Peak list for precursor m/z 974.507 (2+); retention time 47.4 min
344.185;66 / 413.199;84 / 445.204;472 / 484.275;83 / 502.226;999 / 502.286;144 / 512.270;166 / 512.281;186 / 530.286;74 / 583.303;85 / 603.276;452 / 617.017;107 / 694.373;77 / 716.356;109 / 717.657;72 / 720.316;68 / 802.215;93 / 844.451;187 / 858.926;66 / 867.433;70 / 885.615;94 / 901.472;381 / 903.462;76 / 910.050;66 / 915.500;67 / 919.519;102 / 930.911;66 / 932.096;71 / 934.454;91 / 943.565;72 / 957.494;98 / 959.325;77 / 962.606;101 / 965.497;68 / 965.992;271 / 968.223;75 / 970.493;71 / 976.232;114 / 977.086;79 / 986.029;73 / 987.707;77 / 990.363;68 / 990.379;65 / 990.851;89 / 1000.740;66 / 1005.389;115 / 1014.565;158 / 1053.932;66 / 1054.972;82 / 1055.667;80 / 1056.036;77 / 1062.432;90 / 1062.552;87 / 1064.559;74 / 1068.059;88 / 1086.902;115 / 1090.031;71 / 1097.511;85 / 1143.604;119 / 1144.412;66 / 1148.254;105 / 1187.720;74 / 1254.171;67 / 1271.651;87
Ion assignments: 502.226 = y5 | 445.204 = y4 | 603.276 = y6 | 901.472 = y9 | 965.992 = prec-NH3++ | 844.451 = y8 | 512.270 = b5-H2O | 1014.565 = y10 | 502.286 = a5 | 1143.604 = y11 | 716.356 = y7 | 934.454 = b8 | 1271.651 = y12 | 413.199 = b4-H2O | 530.286 = b5 | 867.433 = y16++ | 965.497 = prec-H2O++ | 344.185 = b3 | 858.926 = y16-NH3++
Assignment: TLESVFQELGKLTGPSNQ (confident, 99%)
Modified residues: none | Explained intensity: 52% | Bonds covered: 12 of 17 | Protein: Secretogranin-2 (Scg2, Q03517) | Stretches of unproven order: T1-L2, S4-V5, P15-Q18

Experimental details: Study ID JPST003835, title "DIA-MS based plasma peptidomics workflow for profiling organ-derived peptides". The material is from Mus musculus. Conditions of this sample: material: pancreas; extract: endogenous peptide extract. No enzymatic digestion preceded the measurement of these peptides. Instrument of acquisition: timsTOF HT.